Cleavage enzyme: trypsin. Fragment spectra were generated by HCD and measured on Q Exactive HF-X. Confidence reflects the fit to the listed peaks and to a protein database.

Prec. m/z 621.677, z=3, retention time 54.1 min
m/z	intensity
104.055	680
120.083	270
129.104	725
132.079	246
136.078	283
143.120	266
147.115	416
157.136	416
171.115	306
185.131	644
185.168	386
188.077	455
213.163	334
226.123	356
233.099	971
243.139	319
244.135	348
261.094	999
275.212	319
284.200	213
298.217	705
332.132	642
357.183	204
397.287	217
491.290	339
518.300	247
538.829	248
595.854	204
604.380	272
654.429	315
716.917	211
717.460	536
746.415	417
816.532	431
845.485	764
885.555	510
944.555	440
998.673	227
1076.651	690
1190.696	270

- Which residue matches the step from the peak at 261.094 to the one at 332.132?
  Spacing 71.038 -> alanine (A), residue mass 71.037.

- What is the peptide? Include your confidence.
  MEAVLENPYVLITDKK (0.99)

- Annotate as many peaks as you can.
  104.055 → immonium M
129.104 → y(1)-H2O
136.078 → immonium Y
143.120 → int AV-CO
147.115 → y(1)
171.115 → int AV
185.168 → int VL-CO
213.163 → int VL
233.099 → a(2)
243.139 → int LE
244.135 → int DK
261.094 → b(2)
275.212 → y(2)
284.200 → int AVL
332.132 → b(3)
357.183 → int LEN
491.290 → y(4)
538.829 → y(9)²⁺
595.854 → y(10)²⁺
604.380 → y(5)
716.917 → y(12)²⁺
717.460 → y(6)
816.532 → y(7)
1076.651 → y(9)
1190.696 → y(10)
Probably mixed in: ALLVVDIGGSAVK, 2+, precursor 621.39. Ions: b(2) 185.131, b(3) 298.217, b(4) 397.287, y(6) 518.300, y(8) 746.415, y(9) 845.485, y(10) 944.555